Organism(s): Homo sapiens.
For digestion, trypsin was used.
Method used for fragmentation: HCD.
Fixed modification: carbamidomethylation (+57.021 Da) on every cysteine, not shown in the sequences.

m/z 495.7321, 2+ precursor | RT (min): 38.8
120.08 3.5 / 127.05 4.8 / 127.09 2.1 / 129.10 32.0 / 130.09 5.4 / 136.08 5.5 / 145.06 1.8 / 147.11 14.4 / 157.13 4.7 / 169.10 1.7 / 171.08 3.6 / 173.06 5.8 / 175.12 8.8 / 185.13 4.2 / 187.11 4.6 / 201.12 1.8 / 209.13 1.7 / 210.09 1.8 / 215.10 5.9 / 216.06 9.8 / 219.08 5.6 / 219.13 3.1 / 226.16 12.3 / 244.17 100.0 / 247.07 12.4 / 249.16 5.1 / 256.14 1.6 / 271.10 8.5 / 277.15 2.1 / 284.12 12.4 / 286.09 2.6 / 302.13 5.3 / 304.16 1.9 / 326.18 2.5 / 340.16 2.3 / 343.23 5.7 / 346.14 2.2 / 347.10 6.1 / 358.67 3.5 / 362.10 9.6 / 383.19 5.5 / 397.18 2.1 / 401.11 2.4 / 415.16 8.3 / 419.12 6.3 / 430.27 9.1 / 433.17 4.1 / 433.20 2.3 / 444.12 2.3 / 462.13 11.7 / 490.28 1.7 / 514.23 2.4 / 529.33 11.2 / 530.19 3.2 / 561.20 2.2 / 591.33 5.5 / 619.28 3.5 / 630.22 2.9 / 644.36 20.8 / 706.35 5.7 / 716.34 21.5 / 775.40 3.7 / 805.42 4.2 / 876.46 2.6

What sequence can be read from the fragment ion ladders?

Since the precursor at m/z 495.7321 has charge 2+, its neutral mass is 989.450 Da.

y series from the C-terminal end, starting value H2O + H+ (19.018):
y1 147.11: +128.09 = K
y2 244.17: +97.06 = P
y3 343.23: +99.06 = V
y4 430.27: +87.04 = S
y5 529.33: +99.06 = V
y6 644.36: +115.03 = D
y7 775.40: +131.04 = M
Mass difference, last y ion to MH+: 215.06 = residues not identified by this step

The b series is read from the N-terminus and starts from a proton (1.007):
b ion 216.06: +215.05 = residues not identified by this step
b ion 347.10: +131.04 = M
b ion 462.13: +115.03 = D
b ion 561.20: +99.07 = V

The steps fix [gap 215.05]MDVSVPK, where a mass stands for residues that they leave open.

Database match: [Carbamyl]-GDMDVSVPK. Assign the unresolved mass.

The gap of 215.05 is [Carbamyl]-GD, calculated 215.054.
Calculated mass 989.449 Da; observed 989.450 Da.

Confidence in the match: firm
Labelled peaks:
y2: 244.17
y1-H2O: 129.10
y6: 644.36
y1: 147.11
int(DM): 247.07
int(DVS-H2O): 284.12
y2-H2O: 226.16
b4: 462.13
y5: 529.33
b2: 216.06
int(DMD): 362.10
y4: 430.27
b3: 347.10
int(DV): 215.10
y3: 343.23
int(DM-CO): 219.08
y1-NH3: 130.09
int(DVS): 302.13
int(VS): 187.11
int(MDVS): 433.17
y7: 775.40
b6-H2O: 630.22
b4-H2O: 444.12
b5: 561.20
int(MDV): 346.14
int(VS-H2O): 169.10